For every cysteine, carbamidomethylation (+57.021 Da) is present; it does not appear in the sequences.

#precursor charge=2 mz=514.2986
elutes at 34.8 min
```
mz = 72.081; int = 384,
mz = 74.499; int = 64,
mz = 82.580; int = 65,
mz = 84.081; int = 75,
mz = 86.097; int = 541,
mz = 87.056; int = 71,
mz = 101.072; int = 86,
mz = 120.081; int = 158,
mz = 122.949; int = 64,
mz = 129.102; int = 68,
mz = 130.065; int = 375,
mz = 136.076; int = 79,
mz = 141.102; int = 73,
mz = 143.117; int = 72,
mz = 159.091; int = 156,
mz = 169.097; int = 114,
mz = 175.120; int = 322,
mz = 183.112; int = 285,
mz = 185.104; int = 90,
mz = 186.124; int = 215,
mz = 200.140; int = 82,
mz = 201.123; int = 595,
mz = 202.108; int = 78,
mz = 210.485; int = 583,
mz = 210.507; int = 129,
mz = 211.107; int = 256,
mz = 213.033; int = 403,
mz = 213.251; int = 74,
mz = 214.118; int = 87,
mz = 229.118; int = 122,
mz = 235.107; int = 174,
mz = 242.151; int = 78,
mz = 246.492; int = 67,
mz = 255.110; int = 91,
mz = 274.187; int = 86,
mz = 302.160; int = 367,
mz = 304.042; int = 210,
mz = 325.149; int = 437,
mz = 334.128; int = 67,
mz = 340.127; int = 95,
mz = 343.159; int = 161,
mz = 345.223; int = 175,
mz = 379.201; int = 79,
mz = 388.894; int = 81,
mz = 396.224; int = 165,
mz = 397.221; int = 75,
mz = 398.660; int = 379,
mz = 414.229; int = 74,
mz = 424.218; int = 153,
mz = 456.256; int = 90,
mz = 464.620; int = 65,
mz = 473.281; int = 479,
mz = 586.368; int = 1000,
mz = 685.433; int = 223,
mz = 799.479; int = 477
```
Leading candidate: EVNVIQAVR
Est. probability: 0.99
Other candidates: none
Modifications: none | Elemental formula: C44H78N14O14 | Theoretical neutral mass: 1026.5822 Da | Intensity explained: 54% | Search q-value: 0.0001 | From protein: Alveolin domain containing intermediate filament IMC12 (IMC12, A0A125YQN0) | Taxon: Toxoplasma gondii | Observed mass: 1026.583 Da
Assigned peaks:
m/z 72.081: immonium V
m/z 86.097: immonium L/I
m/z 87.056: immonium N
m/z 101.072: immonium Q
m/z 175.120: y1+
m/z 186.124: VN-CO internal
m/z 201.123: a2+
m/z 211.107: b2-H2O+
m/z 214.118: VN internal
m/z 229.118: b2+
m/z 242.151: IQ internal
m/z 274.187: y2+
m/z 325.149: b3-H2O+
m/z 343.159: b3+
m/z 345.223: y3+
m/z 424.218: b4-H2O+
m/z 456.256: y4-NH3+
m/z 473.281: y4+
m/z 586.368: y5+
m/z 685.433: y6+
m/z 799.479: y7+

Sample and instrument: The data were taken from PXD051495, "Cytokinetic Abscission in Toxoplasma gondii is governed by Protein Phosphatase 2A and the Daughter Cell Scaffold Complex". The sample was obtained from Toxoplasma gondii. Digestion was done with trypsin. Mass spectrometer: Q Exactive HF.